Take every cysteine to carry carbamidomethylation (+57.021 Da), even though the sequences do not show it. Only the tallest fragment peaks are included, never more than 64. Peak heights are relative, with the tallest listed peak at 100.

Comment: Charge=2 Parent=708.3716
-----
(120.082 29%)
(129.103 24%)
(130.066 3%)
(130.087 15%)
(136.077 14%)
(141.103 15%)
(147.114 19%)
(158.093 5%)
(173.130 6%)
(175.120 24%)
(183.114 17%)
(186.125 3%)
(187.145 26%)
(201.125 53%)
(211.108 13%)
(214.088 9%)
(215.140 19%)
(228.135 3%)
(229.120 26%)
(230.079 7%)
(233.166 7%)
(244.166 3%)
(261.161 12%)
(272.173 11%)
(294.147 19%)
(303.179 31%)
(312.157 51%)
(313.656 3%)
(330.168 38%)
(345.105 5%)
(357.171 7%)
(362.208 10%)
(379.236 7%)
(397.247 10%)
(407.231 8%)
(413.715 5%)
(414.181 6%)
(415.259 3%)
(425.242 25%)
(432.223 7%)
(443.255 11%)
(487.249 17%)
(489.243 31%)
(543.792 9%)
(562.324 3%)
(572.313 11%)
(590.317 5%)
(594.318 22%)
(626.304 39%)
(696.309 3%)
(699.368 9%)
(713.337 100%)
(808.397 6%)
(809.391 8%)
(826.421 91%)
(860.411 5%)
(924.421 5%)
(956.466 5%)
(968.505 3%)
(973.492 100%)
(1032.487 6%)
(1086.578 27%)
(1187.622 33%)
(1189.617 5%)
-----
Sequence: EVTLFLSHGEQR (prob. 0.99)
PTMs: none
Elemental formula: C62H98N18O20
Explained intensity: 80%
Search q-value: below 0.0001
Observed mass: 1414.729 Da
Stretches of unproven order: E1-V2
Labelled peaks: 175.120 y1; 303.179 y2; 432.223 y3; 489.243 y4; 626.304 y5; 713.337 y6; 357.171 y6++; 826.421 y7; 413.715 y7++; 973.492 y8; 487.249 y8++; 1086.578 y9; 543.792 y9++; 1187.622 y10; 594.318 y10++; 229.120 b2; 330.168 b3; 443.255 b4; 590.317 b5; 158.093 y1-NH3; 696.309 y6-NH3; 809.391 y7-NH3; 956.466 y8-NH3; 211.108 b2-H2O; 312.157 b3-H2O; 425.242 b4-H2O; 572.313 b5-H2O; 201.125 a2; 415.259 a4; 562.324 a5; 699.368 parent-H2O++; 187.145 TL-CO internal; 215.140 TL internal; 233.166 LF-CO internal; 261.161 LF internal; 362.208 TLF internal; 120.082 imm F

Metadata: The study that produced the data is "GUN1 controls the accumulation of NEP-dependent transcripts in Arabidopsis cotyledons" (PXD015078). Source species: Arabidopsis thaliana. Sample details: strain: Col-0; genotype: wild type; material: seedlings (cotyledons); treatment: lincomycin; time: 6 days after sowing; extract: soluble protein fraction. The peptides result from digestion with trypsin. MS instrument: Q Exactive.